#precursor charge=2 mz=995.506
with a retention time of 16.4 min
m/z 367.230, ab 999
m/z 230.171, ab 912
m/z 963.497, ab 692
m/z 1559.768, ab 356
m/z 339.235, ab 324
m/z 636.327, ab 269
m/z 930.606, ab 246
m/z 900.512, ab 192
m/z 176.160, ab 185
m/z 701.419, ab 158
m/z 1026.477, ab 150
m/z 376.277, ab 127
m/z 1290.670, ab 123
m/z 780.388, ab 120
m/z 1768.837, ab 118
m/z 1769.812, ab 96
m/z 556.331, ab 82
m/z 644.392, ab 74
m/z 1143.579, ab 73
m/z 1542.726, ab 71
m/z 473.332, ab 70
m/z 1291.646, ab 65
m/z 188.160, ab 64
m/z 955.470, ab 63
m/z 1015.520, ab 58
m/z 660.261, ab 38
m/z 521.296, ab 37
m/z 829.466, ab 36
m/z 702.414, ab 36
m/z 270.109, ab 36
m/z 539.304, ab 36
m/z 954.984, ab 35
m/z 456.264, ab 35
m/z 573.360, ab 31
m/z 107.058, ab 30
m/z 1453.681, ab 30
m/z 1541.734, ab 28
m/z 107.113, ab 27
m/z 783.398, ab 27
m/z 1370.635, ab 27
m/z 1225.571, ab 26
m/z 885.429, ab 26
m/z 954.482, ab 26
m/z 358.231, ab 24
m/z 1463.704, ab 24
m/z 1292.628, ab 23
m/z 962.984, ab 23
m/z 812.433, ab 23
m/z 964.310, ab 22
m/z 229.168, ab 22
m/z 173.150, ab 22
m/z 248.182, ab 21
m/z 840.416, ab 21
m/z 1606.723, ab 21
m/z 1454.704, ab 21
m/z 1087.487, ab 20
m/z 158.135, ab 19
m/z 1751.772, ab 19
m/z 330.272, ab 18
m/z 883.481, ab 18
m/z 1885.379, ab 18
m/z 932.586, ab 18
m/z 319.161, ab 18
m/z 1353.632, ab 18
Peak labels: y1+ +K(+229.16) at 376.277 | b1+ +(+229.16)-H at 367.230 | b3+ +PG at 521.296 | b4+ +D at 636.327 | b5+ +F at 783.398 | b6+ +G at 840.416 | b8+ +AD at 1026.477 | b10+ +AQ at 1225.571 | b12+ +GA at 1353.632 | y4-CH4SO+ at 644.392 | y6-CH4SO+ at 829.466 | y14-NH3+ at 1606.723 | a1+ at 339.235 | precursor-CH4SO++ at 963.497 | internal PGD at 270.109 | tag ion at 230.171
Top candidate: (+229.16)-HPGDFGADAQGAM(+15.99)NK(+229.16), 90%
Formula: C79[13C]8H134N22[15N]2O27S
Calculated mass: 1988.9780 Da
Intensity explained: 56%
Backbone bonds with an ion: 9 of 14
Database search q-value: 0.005
From protein: Myoglobin (MB, P02144)
Residues: 120-134
Protein's organism: Homo sapiens
Measured neutral mass: 1988.997 Da
Stretches of unproven order: P2-G3, A7-D8, A9-Q10, G11-A12, M13-N14

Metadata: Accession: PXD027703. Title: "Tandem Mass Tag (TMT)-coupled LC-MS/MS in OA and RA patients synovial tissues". Organism: Homo sapiens. Proteolytic enzyme: trypsin. These are HCD spectra acquired on Q Exactive.